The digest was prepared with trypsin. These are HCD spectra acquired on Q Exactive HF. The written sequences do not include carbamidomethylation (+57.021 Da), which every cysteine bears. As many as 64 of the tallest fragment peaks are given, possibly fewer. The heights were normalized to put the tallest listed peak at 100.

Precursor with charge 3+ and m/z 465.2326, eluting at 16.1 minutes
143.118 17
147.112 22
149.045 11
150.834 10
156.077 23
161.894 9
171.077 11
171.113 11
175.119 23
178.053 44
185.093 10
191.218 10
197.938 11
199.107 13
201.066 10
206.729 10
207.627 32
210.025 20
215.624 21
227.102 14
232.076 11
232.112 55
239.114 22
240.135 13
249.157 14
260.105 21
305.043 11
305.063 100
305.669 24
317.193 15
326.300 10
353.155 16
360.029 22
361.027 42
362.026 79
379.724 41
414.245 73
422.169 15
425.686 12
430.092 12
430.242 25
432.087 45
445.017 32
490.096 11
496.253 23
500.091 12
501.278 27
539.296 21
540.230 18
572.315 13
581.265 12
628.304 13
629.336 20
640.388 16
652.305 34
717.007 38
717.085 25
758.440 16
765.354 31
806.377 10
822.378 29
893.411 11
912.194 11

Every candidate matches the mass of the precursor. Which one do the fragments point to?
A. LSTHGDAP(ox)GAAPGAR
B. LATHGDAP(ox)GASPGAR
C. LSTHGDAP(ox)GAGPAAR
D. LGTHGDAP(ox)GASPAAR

Which one? D, LGTHGDAP(ox)GASPAAR.

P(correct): 90%
Ions assigned: 143.118 (a2), 171.113 (b2), 175.119 (y1), 207.627 (y4 2+), 240.135 (int PAA), 317.193 (y3), 353.155 (int GTHG), 414.245 (y4), 501.278 (y5), 572.315 (y6), 581.265 (b6), 629.336 (y7), 652.305 (b7), 765.354 (b8), 822.378 (b9), 893.411 (b10)